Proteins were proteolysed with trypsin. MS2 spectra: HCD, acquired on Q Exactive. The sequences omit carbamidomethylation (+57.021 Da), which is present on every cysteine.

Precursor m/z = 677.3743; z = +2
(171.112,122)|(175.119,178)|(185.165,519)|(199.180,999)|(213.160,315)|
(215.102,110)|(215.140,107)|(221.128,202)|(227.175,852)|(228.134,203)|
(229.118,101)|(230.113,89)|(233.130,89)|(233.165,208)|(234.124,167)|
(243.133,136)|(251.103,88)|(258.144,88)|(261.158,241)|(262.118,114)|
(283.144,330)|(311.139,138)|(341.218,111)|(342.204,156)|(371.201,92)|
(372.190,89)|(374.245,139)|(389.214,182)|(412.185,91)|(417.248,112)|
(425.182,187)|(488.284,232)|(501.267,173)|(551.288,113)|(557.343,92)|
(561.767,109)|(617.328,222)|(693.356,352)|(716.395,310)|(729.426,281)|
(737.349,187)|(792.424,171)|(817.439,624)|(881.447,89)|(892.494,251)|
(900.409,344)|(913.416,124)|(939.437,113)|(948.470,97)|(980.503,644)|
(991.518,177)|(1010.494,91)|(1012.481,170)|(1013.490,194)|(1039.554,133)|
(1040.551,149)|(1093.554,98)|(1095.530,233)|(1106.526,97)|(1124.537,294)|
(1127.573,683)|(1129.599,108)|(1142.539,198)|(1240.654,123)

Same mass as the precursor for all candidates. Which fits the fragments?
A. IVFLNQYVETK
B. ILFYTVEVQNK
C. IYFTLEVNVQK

Choice B, ILFYTVEVQNK. Compare the matched b and y ions: 3 for A, 11 for B and 5 for C.

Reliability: 99%
Peaks accounted for: 199.18: a2 | 227.18: b2 | 261.16: y2 | 371.20: y3-H2O | 372.19: y3-NH3 | 374.25: b3 | 389.21: y3 | 412.19: internal FYT | 488.28: y4 | 617.33: y5 | 716.40: y6 | 817.44: y7 | 980.50: y8 | 1127.57: y9 | 1240.65: y10
Probably co-isolated: VLEIYGEFQEK (2+, m/z 677.85): 213.16: b2 | 342.20: b3 | 737.35: y6 | 900.41: y7 | 1013.49: y8 | 1142.54: y9